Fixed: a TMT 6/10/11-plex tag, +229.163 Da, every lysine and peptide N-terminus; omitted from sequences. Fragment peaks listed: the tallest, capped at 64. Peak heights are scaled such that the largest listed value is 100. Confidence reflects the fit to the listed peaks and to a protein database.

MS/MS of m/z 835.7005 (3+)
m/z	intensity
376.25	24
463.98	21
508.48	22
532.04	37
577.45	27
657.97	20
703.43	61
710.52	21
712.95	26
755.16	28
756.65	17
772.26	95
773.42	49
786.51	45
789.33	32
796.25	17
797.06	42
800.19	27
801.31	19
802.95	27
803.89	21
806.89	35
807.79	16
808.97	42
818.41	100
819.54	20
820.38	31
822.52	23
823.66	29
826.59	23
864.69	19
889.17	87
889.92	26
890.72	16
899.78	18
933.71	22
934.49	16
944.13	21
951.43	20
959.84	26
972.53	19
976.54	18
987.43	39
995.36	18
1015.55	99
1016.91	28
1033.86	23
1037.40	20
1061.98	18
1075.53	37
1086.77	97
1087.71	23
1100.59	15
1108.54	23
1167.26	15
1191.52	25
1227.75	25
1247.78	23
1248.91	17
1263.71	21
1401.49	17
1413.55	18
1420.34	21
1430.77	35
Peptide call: AANNTADGAAGDGDWADGNGNADR (90%)
Modifications: only the fixed ones
Calculated monoisotopic mass: 2504.0751 Da
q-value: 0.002
From protein: Protein lingerer (lig, Q86S05)
Protein's organism: Drosophila melanogaster
Order taken from the database: A1-A9, G11-D14, G18-N19, G20-A22, D23-R24
Peak identities: y5 at 532.04, y7 at 703.43, y14++ at 710.52, b6 or y16-H2O++ at 772.26, b15++ at 808.97, y8 at 818.41, y8 isotope at 819.54, y9 at 889.17, b19++ at 987.43, b9 at 1015.55, y10 at 1075.53, b10 at 1086.77, b10 isotope at 1087.71, b22++ at 1108.54, b14 at 1430.77

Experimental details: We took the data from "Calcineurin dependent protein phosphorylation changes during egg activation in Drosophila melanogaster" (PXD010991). The sample originates from Drosophila melanogaster. The study examines how the calcium-activated phosphatase calcineurin regulates protein phosphorylation and abundance during egg stimulation in Drosophila. Mature oocytes and activated unfertilized eggs from control females and from females with germline calcineurin perturbation (CanB2 knockdown or constitutively active CnA) were compared by TMT10plex-labelled global proteomics and TiO2-enriched phosphoproteomics. The sample: material: mature oocytes and activated unfertilized eggs (mixed in TMT set); extract: global proteome (high-pH reversed-phase fractions combined); mixed conditions: control and calcineurin-perturbed germline, oocyte and activated egg. Proteins were subjected to digestion with trypsin. The peptides were measured on Orbitrap Fusion. The fragment scans are low resolution (about ±0.5 m/z).